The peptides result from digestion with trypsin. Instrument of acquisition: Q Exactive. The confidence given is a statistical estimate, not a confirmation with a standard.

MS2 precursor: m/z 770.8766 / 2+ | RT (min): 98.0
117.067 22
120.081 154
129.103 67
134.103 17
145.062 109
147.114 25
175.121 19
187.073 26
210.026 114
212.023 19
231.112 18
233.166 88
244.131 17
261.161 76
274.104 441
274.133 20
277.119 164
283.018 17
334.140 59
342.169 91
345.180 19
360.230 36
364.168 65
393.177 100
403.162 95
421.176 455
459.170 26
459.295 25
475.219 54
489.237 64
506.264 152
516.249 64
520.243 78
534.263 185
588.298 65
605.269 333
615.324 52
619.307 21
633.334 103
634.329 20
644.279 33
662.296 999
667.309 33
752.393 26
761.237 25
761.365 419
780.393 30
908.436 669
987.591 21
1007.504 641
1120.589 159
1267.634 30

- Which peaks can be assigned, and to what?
    117.067 a2
  120.081 immonium F
  129.103 y1-H2O
  145.062 b2
  147.114 y1
  187.073 int GE
  233.166 int FI-CO
  261.161 int FI
  274.104 b3
  277.119 int EF
  334.140 int GEF
  360.230 int FIV
  364.168 y3
  393.177 a4
  403.162 b4-H2O
  421.176 b4
  459.170 int PSGC(+57.02)G
  506.264 a5
  516.249 b5-H2O
  534.263 b5
  605.269 y6
  615.324 b6-H2O
  633.334 b6
  634.329 y12 2+
  644.279 y7-H2O
  662.296 y7
  761.365 y8
  780.393 b7
  908.436 y9
  1007.504 y10
  1120.589 b11

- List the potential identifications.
  SGEFIVFVGPSGC(+57.02)GK
Estimated confidence: 0.99

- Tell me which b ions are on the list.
  b2, b3, b4, b5, b6, b7 and b11.

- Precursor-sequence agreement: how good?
  The calculated m/z equals 770.8769; accordingly, the error equals -0.3 ppm.

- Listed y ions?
  y1, y3, y6, y7, y8, y9, y10 and y12.